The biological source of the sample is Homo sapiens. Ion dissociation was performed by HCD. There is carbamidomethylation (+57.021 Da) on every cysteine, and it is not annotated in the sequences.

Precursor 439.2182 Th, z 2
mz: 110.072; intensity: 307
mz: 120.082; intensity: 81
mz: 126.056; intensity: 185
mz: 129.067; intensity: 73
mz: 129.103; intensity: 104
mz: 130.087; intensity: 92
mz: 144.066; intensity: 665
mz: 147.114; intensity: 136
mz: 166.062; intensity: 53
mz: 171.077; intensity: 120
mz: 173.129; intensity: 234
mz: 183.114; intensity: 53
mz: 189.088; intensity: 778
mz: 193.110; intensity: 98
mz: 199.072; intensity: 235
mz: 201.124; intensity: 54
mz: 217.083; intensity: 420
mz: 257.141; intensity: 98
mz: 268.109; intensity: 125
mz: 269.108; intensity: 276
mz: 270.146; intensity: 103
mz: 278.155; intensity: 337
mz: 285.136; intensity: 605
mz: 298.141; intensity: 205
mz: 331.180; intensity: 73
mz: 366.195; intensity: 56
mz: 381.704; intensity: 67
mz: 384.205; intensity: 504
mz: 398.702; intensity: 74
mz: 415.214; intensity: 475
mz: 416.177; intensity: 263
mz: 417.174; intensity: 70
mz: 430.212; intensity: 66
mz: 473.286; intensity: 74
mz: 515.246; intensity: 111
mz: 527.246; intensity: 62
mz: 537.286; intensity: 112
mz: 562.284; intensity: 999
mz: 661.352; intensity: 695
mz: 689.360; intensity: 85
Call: DTVFHMK (confidence 0.99)
Molecular formula: C39H60N10O11S
Monoisotopic mass: 876.4164 Da
Precursor error: +6.2 ppm
Share of listed intensity explained: 79%
Backbone bonds with an ion: 6 of 6
Species: Homo sapiens
Precursor neutral mass: 876.422 Da
Fragment matches:
mz: 110.072; intensity: 307; label: Imm-H
mz: 120.082; intensity: 81; label: Imm-F
mz: 126.056; intensity: 185; label: ?
mz: 129.067; intensity: 73; label: ?
mz: 129.103; intensity: 104; label: y1-18
mz: 130.087; intensity: 92; label: y1-17
mz: 144.066; intensity: 665; label: ?
mz: 147.114; intensity: 136; label: y1
mz: 166.062; intensity: 53; label: ?
mz: 171.077; intensity: 120; label: ?
mz: 173.129; intensity: 234; label: internal TV-28
mz: 183.114; intensity: 53; label: internal TV-18
mz: 189.088; intensity: 778; label: a2
mz: 193.110; intensity: 98; label: ?
mz: 199.072; intensity: 235; label: b2-18
mz: 201.124; intensity: 54; label: internal TV
mz: 217.083; intensity: 420; label: b2
mz: 257.141; intensity: 98; label: internal FH-28
mz: 268.109; intensity: 125; label: ?
mz: 269.108; intensity: 276; label: internal HM
mz: 270.146; intensity: 103; label: ?
mz: 278.155; intensity: 337; label: y2
mz: 285.136; intensity: 605; label: internal FH
mz: 298.141; intensity: 205; label: b3-18
mz: 331.180; intensity: 73; label: y5^2
mz: 366.195; intensity: 56; label: ?
mz: 381.704; intensity: 67; label: y6^2
mz: 384.205; intensity: 504; label: internal VFH
mz: 398.702; intensity: 74; label: ?
mz: 415.214; intensity: 475; label: y3
mz: 416.177; intensity: 263; label: internal FHM
mz: 417.174; intensity: 70; label: ?
mz: 430.212; intensity: 66; label: prec-18^2
mz: 473.286; intensity: 74; label: ?
mz: 515.246; intensity: 111; label: internal VFHM
mz: 527.246; intensity: 62; label: ?
mz: 537.286; intensity: 112; label: ?
mz: 562.284; intensity: 999; label: y4
mz: 661.352; intensity: 695; label: y5
mz: 689.360; intensity: 85; label: ?